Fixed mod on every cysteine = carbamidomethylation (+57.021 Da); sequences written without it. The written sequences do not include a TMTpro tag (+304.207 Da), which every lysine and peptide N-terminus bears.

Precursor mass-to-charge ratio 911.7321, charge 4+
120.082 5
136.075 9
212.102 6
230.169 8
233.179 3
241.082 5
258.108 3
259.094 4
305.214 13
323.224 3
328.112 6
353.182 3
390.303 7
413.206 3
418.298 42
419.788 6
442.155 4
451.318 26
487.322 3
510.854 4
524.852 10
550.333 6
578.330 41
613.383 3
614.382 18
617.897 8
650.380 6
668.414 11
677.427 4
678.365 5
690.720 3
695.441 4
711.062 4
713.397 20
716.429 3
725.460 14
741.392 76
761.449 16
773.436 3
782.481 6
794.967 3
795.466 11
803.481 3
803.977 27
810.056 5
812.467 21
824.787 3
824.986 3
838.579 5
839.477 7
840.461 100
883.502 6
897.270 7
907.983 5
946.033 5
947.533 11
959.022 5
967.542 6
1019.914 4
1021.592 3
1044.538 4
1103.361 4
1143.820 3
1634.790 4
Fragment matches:
- 120.082: F immonium
- 136.075: Y immonium
- 305.214: tag ion
- 328.112: internal N(+0.98)PD
- 419.788: b2²⁺
- 451.318: y1
- 524.852: b4²⁺
- 614.382: y2
- 617.897: b5²⁺
- 668.414: b6²⁺
- 761.449: y3
- 794.967: b8-H2O²⁺
- 795.466: b8-NH3²⁺
- 803.977: b8²⁺
- 838.579: b2
- 947.533: y5
- 959.022: b11-NH3²⁺
- 967.542: b11²⁺
Assignment: TKPIWTRN(+0.98)PDDITQEEYGEFYK
Reliability: 0.65
Competing matches: TKPIWTR(+0.98)NPDDITQEEYGEFYK (confidence 0.25)
Too few site-determining ions to place the modification firmly.
Species: Homo sapiens
Measured neutral mass: 3642.899 Da

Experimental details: The sample originates from Homo sapiens. Digestion enzyme: trypsin. Instrument = Orbitrap Astral; fragmentation = HCD.